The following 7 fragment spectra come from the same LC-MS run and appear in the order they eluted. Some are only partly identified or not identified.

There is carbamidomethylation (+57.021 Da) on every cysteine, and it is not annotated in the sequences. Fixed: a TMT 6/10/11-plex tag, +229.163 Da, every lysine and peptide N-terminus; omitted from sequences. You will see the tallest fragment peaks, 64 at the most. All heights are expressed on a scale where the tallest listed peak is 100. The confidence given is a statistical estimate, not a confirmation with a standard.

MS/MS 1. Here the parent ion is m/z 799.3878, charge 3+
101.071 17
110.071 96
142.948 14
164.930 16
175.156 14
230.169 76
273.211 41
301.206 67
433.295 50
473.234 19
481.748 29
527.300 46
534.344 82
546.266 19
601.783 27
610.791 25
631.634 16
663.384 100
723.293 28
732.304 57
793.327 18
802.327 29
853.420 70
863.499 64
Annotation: 433.295: y2 +GK; 534.344: y3 +T; 663.384: y4 +E; 863.499: y6 +SI; 301.206: b1 +A; 527.300: b3 +PE; 601.783: b9-NH3++; 723.293: b10-NH3++; 802.327: b12-NH3++; 273.211: a1; 110.071: H immonium; 230.169: tag ion
Ranked matches:
#1 APEPNNHTEY(+79.97)ASIETGK (favoured, 75%)
#2 APEPNNHT(+79.97)EYASIETGK (outside chance, 15%)

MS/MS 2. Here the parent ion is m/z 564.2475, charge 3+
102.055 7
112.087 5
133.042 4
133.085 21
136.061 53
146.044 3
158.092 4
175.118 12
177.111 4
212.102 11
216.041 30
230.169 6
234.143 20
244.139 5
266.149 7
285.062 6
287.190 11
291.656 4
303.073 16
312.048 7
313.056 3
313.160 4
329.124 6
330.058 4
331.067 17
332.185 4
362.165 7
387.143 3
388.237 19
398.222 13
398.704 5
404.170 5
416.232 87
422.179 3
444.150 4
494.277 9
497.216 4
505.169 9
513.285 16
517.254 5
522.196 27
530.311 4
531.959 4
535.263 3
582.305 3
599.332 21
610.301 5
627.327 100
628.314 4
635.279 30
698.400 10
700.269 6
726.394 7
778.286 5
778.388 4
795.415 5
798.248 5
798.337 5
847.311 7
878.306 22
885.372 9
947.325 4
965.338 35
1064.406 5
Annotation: 175.118: y1 +R; 965.338: y8; 287.190: b1 +G; 416.232: b2 +E; 513.285: b3 +P; 158.092: y1-NH3; 244.139: y2-H3PO4; 947.325: y8-H2O; 398.222: b2-H2O; 388.237: a2; 102.055: E immonium; 112.087: R-NH3 immonium; 230.169: tag ion
Ranked matches:
#1 GEPRGS(+79.97)TGLANS(+79.97)R (favoured, 80%)
#2 GEPRGST(+79.97)GLANS(+79.97)R (outside chance, 10%)

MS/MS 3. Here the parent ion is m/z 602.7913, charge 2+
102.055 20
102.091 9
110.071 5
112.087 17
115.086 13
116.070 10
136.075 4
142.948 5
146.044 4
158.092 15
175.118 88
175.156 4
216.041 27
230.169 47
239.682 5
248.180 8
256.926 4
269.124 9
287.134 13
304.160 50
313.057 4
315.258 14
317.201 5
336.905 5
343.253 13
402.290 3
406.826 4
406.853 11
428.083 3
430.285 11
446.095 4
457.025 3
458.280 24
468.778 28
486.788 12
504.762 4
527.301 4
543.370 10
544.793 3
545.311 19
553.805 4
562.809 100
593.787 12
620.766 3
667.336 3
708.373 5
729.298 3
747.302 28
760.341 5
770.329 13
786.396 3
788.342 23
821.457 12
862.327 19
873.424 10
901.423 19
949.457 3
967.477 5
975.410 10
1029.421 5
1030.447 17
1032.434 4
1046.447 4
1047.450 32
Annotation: 175.118: y1 +R; 304.160: y2 +E; 747.302: y5 +SY(+79.97)I; 862.327: y6 +D; 343.253: b1 +I; 458.280: b2 +D; 545.311: b3 +S; 788.342: b4 +Y(+79.97); 901.423: b5 +I; 158.092: y1-NH3; 287.134: y2-NH3; 729.298: y5-H2O; 527.301: b3-H2O; 770.329: b4-H2O; 315.258: a1; 430.285: a2; 760.341: a4; 873.424: a5; 553.805: p-H3PO4++; 593.787: p-H2O++; 428.083: internal-DSY(+79.97)-H2O; 446.095: internal-DSY(+79.97); 102.055: E immonium; 112.087: R-NH3 immonium; 136.075: Y immonium; 216.041: Y(ph) immonium; 230.169: tag ion
Ranked matches:
#1 IDSY(+79.97)IER (secure, 99%)

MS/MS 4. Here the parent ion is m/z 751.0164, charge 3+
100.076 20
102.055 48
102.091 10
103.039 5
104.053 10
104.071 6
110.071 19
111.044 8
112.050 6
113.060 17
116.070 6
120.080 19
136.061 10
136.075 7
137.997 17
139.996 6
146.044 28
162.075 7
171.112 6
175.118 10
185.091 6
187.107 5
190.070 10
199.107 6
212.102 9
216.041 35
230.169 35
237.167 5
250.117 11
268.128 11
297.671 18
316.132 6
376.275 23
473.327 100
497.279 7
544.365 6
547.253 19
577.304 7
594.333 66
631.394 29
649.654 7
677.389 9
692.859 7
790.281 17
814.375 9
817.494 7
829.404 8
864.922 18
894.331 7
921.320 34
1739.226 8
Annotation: 376.275: y1 +K; 473.327: y2 +P; 237.167: y2++; 544.365: y3 +A; 631.394: y4 +S; 817.494: y6 +SV; 547.253: b3 +SDD; 790.281: b4 +Y(+79.97); 921.320: b5 +M; 316.132: internal-PMS; 104.053: M immonium; 136.075: Y immonium; 216.041: Y(ph) immonium; 230.169: tag ion
Ranked matches:
#1 SDDY(+79.97)MPMSPTSVSAPK (secure, 99%)

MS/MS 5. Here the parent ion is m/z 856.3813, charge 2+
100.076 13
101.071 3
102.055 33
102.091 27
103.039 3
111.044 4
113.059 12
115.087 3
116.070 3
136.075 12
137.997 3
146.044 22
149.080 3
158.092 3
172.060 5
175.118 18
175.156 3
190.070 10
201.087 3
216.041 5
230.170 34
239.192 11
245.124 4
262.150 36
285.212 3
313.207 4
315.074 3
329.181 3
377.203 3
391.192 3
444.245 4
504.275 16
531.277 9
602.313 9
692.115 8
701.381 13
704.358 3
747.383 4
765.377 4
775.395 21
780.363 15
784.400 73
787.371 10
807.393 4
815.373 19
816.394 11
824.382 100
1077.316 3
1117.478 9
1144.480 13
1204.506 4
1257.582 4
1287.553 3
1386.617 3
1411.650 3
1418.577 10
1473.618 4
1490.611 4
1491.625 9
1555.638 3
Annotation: 175.118: y1 +R; 262.150: y2 +S; 391.192: y3 +E; 504.275: y4 +L; 704.358: y6 +AE; 1117.478: y9 +AVY(+79.97); 1204.506: y10 +S; 377.203: b1 +M(+15.99); 765.377: b5; 158.092: y1-NH3; 245.124: y2-NH3; 444.245: b2-CH4SO; 531.277: b3-CH4SO; 602.313: b4-CH4SO; 701.381: b5-CH4SO; 1386.617: b10-CH4SO; 807.393: p-H3PO4++; 824.382: p-CH4SO++; 102.055: E immonium; 136.075: Y immonium; 216.041: Y(ph) immonium; 230.170: tag ion
Ranked matches:
#1 M(+15.99)MSAVY(+79.97)AELESR (probable, 95%)

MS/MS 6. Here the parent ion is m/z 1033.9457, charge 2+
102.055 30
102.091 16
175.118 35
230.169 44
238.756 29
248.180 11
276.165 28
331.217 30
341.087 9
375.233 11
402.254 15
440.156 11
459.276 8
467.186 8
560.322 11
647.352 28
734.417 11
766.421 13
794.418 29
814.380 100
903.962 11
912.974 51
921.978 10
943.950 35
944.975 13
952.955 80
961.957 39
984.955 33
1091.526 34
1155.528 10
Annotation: 175.118: y1 +R; 276.165: y2 +T; 375.233: y3 +V; 814.380: y6 +PY(+79.97)V; 331.217: b1 +T; 402.254: b2 +A; 459.276: b3 +G; 560.322: b4 +T; 647.352: b5 +S; 794.418: b6 +F; 1155.528: b9-H3PO4; 766.421: a6; 984.955: p-H3PO4++; 341.087: internal-PY(+79.97); 440.156: internal-PY(+79.97)V; 230.169: tag ion
Ranked matches:
#1 TAGTSFM(+15.99)MT(+79.97)PY(+79.97)VVTR (favoured, 65%)
#2 TAGTSFMM(+15.99)T(+79.97)PY(+79.97)VVTR (outside chance, 35%)

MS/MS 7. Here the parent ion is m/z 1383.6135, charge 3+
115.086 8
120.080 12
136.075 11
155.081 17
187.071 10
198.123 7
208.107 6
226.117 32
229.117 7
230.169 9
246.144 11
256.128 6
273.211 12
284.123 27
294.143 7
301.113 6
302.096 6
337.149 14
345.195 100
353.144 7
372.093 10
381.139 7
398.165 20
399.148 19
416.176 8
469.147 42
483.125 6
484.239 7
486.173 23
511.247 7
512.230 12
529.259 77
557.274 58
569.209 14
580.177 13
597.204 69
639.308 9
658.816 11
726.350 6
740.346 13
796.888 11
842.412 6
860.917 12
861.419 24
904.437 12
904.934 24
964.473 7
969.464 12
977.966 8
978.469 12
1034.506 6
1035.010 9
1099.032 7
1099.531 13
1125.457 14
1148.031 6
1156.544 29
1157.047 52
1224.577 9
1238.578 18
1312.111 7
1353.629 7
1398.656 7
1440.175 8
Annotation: 246.144: y2 +NL; 529.259: y5 +PGE; 1125.457: y9; 345.195: b1 +D; 557.274: b3 +PD; 842.412: b5 +ER; 658.816: b9++; 740.346: b10++ +Y; 796.888: b11++ +I; 860.917: b12++ +Q; 904.437: b13++ +S; 977.966: b14++ +F; 1034.506: b15++ +L; 1099.032: b16++ +E; 1156.544: b17++ +D; 229.117: y2-NH3; 511.247: y5-H2O; 512.230: y5-NH3; 639.308: y6-H2O; 969.464: b14-NH3++; 1148.031: b17-NH3++; 1353.629: b20-NH3++; 155.081: internal-PG; 187.071: internal-GE; 198.123: internal-PQ-CO; 226.117: internal-PQ; 284.123: internal-PGE; 301.113: internal-GEN; 372.093: internal-QY(+79.97); 398.165: internal-PGEN; 469.147: internal-PQY(+79.97); 597.204: internal-PQY(+79.97)Q; 120.080: F immonium; 136.075: Y immonium; 230.169: tag ion; 861.419: b12++ isotope; 904.934: b13++ isotope; 978.469: b14++ isotope; 1035.010: b15++ isotope; 1099.531: b16++ isotope; 1157.047: b17++ isotope
Ranked matches:
#1 DPDERPTFEYIQSFLEDYFTATEPQY(+79.97)QPGENL (probable, 90%)

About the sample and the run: The specimen is from Mus musculus. Experimental condition: method: TMT labelled, phosphopeptide enrichment, LC-MS/MS; extract: phosphotyrosine enrichment. Protein digestion was performed with trypsin. Dissociation method: HCD.